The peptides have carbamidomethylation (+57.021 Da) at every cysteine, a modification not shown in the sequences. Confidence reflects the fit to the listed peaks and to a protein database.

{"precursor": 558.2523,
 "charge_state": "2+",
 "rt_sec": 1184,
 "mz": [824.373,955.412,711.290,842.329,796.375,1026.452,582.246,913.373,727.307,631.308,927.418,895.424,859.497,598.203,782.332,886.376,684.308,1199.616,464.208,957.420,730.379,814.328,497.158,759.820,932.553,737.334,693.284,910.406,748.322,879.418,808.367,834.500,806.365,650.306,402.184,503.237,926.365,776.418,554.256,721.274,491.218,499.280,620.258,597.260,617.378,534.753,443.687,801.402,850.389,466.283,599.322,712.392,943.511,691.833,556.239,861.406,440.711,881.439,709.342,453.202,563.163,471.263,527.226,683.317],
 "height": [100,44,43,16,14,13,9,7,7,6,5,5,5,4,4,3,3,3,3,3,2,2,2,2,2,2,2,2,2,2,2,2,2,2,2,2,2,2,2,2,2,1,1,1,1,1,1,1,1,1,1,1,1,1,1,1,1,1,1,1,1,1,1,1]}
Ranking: {"IDSHEELMAA": "confident, 98%"}
Formula: C46H74N12O18S
Calculated mass: 1114.4965 Da
Share of listed intensity explained: 64%
Protein match: asparagine--tRNA ligase (PDIGIT_LOCUS8044, A0A9W4XK71)
Neutral mass: 1114.490 Da
Specificity: one end was not made by the enzyme
Residues whose order the peaks leave open: I1-H4
Annotation: b4 (453.202) | b5 (582.246) | b6 (711.290) | b7 (824.373) | b8 (955.412) | b9 (1026.452) | b6-H2O (693.284) | b7-H2O (806.365) | a5 (554.256) | a7 (796.375) | a8 (927.418)

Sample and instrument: Origin (species): Periconia digitata. The sample: strain: Y3 (CNCM I-4278); material: mycelium. Digestion enzyme: trypsin. Note that the instrument was timsTOF Pro.